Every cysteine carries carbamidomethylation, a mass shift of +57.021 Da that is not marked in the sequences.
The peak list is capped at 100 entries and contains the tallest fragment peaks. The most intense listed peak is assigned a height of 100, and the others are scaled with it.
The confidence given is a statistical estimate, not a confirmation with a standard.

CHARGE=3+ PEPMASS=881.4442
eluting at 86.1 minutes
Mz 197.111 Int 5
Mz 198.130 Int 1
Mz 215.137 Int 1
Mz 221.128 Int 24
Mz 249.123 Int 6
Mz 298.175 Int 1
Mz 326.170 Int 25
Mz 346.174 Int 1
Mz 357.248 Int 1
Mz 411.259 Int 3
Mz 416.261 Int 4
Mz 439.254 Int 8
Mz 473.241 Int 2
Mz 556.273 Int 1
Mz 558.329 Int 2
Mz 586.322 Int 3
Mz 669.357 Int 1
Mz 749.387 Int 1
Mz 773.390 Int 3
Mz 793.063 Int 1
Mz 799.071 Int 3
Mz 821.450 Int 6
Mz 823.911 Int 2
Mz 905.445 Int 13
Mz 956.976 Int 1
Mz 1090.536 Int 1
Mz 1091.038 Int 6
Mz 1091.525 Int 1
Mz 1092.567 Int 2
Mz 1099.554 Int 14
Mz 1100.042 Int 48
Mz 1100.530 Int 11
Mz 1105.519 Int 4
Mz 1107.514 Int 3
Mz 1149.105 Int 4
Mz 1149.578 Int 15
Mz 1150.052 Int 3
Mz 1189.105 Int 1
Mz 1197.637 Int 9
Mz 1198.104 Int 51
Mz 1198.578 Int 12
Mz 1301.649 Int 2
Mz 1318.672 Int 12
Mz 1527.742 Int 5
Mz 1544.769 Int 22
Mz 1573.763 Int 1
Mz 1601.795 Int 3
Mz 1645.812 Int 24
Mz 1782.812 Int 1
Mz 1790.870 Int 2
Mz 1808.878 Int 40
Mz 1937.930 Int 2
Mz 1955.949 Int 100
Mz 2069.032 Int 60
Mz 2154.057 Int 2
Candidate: TFPVEIFYTPEPERDYLEAAVR
Posterior probability: 0.99
Other possibilities: -
PTMs: none
Elemental formula: C123H180N28O37
Calculated monoisotopic mass: 2641.3064 Da
Mass error: +1.6 ppm
Intensity explained: 61%
Backbone bonds with an ion: 10 of 21
From protein: RNA helicase (SMACR_02354, A0A8S8ZYB8)
Taxon: Sordaria macrospora
Neutral mass: 2641.311 Da
Residues whose order the peaks leave open: T1-F2, V4-E5, P10-E11, P12-D15, Y16-E18, A19-R22
Explained peaks: 416.26: y4, 821.45: y7, 1318.67: y11, 1544.77: y13, 1645.81: y14, 1808.88: y15, 1955.95: y16, 2069.03: y17, 249.12: b2, 346.17: b3, 1301.65: y11-17, 1527.74: y13-17, 1790.87: y15-18, 1937.93: y16-18, 1090.54: y18-18(2+), 556.27: b5-18, 669.36: b6-18, 1105.52: b18-17(2+), 221.13: a2, 326.17: int. PVE, 439.25: int. PVEI, 473.24: int. FPVE, 586.32: int. PVEIF, 749.39: int. PVEIFY

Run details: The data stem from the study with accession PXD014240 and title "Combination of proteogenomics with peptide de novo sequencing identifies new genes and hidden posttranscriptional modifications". Sample origin: Sordaria macrospora. Recorded for this sample: strain: R19027 (wild type); genotype: wild type; genome: PRJNA391581; material: mycelium; time: 7 days; medium: BMM liquid medium; method: trypsin digestion, pH 8. Proteolytic enzyme: trypsin.